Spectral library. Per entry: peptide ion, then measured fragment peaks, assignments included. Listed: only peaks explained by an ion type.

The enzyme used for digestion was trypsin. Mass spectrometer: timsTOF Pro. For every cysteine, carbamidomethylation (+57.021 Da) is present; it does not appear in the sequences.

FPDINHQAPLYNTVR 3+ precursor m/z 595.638
201.1234 7 int(TV)
274.1899 5 y2
362.6676 5 b6^2
426.7029 24 b7^2
431.7418 19 y7^2
440.2104 9 int(PDIN)
462.2198 6 b8^2
480.2155 6 int(DINH)
489.2745 19 y4
577.2724 39 int(PDINH)
652.3383 68 y5
705.3258 13 int(PDINHQ)
765.4226 31 y6
770.8903 10 y13^2
862.4751 100 y7
923.4440 13 b8
933.5112 50 y8
1522.7642 12 y13-H2O
1620.7999 24 y14-NH3
1637.8326 64 y14
Match probability: 0.99

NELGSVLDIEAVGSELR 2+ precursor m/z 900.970
414.1990 37 b4
504.2769 21 y4
561.2950 100 y5
582.2902 31 b6-H2O
660.3764 25 y6
713.3784 49 b7
731.3983 50 y7
770.4243 38 y15-H2O^2
860.4398 22 y8
1088.5515 35 y10
1201.6467 32 y11
1557.8427 86 y15
Match probability: 0.99

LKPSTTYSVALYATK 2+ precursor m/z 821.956
242.1840 1 b2
319.1940 4 y3
482.2579 1 y4
508.2724 2 y9^2
558.7977 2 y10^2
595.3420 6 y5
600.3218 4 y11-H2O^2
666.3768 7 y6
692.3660 6 y13-H2O^2
692.8512 4 y13-NH3^2
765.4114 14 y14^2
765.4481 4 y7
812.9467 2 parent-H2O^2
852.4816 7 y8
1015.5372 4 y9
1116.5952 6 y10
1217.6367 4 y11
1304.6788 3 y12
1401.7252 100 y13
1511.7948 2 y14-H2O
1642.9041 77 parent
Match probability: 0.99